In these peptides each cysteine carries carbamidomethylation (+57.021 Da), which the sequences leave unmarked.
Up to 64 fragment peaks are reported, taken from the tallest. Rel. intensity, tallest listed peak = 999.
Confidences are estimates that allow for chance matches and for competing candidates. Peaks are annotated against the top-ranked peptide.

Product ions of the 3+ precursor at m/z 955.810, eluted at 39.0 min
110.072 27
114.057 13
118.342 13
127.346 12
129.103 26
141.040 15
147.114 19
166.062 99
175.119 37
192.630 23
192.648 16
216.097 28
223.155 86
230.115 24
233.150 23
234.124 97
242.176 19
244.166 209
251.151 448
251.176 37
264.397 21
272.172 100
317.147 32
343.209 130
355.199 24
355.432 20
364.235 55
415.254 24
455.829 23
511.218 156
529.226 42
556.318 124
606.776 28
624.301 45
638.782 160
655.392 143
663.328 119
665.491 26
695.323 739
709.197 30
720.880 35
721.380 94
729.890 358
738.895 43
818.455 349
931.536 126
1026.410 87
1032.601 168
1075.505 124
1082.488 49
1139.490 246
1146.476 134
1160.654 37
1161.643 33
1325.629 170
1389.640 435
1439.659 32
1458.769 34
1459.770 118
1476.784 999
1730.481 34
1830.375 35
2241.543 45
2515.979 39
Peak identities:
y1: 175.119
y2: 272.172
y3: 343.209
y5: 556.318
y6: 655.392
y7: 818.455
y8: 931.536
y10: 1160.654
y13: 1476.784
y13++: 738.895
b11: 1389.640
b11++: 695.323
y13-H2O: 1458.769
y13-NH3: 1459.770
y13-H2O++: 729.890
int(QS): 216.097
int(TQ): 230.115
int(QST): 317.147
int(EPK): 355.199
Plausible peptides:
1. IDDMEFEPKQRQSTQTLYVNVAPR - probable
Modifications: none
Chemical formula: C124H197N35O41S
Monoisotopic mass: 2864.4127 Da
Backbone bonds with an ion: 9 of 23
Protein: Vascular cell adhesion protein 1 (VCAM1, P19320)
Organism: Homo sapiens
Observed mass: 2864.408 Da
Residues the ladder does not order: I1-R11, Q12-T14, Q15-T16, N20-V21

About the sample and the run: Organism: Homo sapiens. Precursors were fragmented using HCD.